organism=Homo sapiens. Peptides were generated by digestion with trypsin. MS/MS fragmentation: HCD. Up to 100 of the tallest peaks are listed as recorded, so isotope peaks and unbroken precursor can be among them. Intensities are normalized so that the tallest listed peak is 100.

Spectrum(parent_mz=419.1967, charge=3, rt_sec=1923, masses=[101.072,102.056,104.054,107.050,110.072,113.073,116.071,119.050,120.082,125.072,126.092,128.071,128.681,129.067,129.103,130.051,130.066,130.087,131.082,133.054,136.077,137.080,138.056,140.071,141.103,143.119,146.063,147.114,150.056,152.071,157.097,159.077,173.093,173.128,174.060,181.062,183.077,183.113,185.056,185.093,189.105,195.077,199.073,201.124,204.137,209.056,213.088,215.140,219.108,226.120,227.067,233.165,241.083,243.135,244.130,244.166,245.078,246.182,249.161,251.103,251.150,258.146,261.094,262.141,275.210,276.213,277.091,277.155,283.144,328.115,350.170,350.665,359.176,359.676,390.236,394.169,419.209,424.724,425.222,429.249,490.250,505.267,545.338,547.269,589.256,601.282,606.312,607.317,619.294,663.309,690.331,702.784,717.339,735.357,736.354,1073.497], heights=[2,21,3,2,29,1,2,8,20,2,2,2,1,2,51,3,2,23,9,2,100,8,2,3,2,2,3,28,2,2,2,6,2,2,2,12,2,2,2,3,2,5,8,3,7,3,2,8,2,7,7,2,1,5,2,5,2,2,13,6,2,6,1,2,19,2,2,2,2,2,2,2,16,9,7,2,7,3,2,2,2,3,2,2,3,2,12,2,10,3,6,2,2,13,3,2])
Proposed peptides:
#1 EDYIETDDKK, 99%
Calculated monoisotopic mass: 1254.5616 Da | Mass error: +5.3 ppm | Bonds covered: 8 of 9 | Protein: Serine/threonine-protein kinase LMTK2 (LMTK2, Q8IWU2) | Organism: Homo sapiens | Order taken from the database: E1-D2
Ion assignments: 136.077: Imm-Y | 129.103: y1-H2O | 147.114: y1 | 130.087: y1-NH3 | 102.056: a1 | 275.210: y2 | 359.176: y6-H2O 2+ | 249.161: int. YI-CO | 735.357: y6 | 606.312: y5 | 359.676: y6-H2O 2+ isotope | 137.080: Imm-Y isotope | 215.140: int. IE-CO | 390.236: y3 | 227.067: b2-H2O | 243.135: int. IE | 424.724: y7 2+ | 505.267: y4 | 736.354: y6 isotope | 717.339: y6-H2O | 245.078: b2 | 607.317: y5 isotope | 244.130: y4-H2O 2+ | 277.155: int. YI | 425.222: y7 2+ isotope | 276.213: y2 isotope